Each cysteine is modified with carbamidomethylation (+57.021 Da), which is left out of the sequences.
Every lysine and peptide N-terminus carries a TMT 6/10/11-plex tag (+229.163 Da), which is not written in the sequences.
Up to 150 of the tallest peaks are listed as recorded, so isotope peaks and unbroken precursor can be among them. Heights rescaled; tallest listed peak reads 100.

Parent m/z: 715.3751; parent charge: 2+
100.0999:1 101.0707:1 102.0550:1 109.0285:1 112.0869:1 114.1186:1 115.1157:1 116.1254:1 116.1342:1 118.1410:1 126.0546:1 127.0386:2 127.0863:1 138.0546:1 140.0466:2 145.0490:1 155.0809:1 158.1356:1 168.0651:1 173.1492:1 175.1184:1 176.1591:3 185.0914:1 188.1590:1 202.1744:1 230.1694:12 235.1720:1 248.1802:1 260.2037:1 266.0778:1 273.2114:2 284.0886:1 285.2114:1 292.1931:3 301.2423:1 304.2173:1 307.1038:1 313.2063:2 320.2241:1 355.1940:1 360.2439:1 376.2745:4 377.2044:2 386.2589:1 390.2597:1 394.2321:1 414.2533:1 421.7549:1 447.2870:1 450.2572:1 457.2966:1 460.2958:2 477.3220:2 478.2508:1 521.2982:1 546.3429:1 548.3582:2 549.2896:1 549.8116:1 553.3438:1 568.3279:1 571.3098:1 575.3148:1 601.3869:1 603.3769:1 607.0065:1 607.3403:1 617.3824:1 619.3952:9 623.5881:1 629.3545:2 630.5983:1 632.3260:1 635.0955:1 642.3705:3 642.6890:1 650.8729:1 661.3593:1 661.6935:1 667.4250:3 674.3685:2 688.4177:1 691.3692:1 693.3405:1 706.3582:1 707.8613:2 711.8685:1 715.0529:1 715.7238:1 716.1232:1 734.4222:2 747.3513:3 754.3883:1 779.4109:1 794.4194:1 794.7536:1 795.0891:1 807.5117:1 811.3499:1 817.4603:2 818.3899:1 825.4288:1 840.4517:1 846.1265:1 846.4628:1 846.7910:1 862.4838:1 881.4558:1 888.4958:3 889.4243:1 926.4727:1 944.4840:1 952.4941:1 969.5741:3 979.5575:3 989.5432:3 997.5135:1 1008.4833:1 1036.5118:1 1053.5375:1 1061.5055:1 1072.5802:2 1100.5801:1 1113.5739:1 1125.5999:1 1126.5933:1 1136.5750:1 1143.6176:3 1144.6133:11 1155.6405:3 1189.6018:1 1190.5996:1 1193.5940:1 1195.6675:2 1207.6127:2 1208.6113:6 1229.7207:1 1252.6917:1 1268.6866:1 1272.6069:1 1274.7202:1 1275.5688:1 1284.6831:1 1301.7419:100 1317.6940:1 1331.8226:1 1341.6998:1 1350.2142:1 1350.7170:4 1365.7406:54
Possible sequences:
  M[+15.9949]TAM[+15.9949]DAATK, very likely, 90%
Mods: oxidation on M1 and oxidation on M4 | Calculated monoisotopic mass: 1428.7358 Da | Precursor error: -0.1 ppm | Bonds covered: 8 of 8 | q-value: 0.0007 | Protein: ATP synthase subunit gamma (NEMVEDRAFT_v1g239595, A7RNI6) | Location: 252-260 | Species: Nematostella vectensis | Order not shown by the fragments: none
Identified fragments:
y1 376.2745
y2 477.3220
y3 548.3582
y4 619.3952
y5 734.4222
y6 881.4558
y7 952.4941
y8 1053.5375
b1 377.2044
b2 478.2508
b3 549.2896
b5 811.3499
y2-NH3 460.2958
y4-H2O 601.3869
y6-CH4SO 817.4603
y7-CH4SO 888.4958
y8-CH4SO 989.5432
y8-NH3 1036.5118
b2-CH4SO 414.2533
b4-CH4SO 632.3260
b5-CH4SO 747.3513
b6-CH4SO 818.3899
b7-CH4SO 889.4243
a2 450.2572
a3 521.2982
cleaved tag 230.1694

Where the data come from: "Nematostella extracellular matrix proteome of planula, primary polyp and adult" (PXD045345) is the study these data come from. The material is from Nematostella vectensis. The proteins underwent trypsin digestion. Note that the instrument was Q Exactive.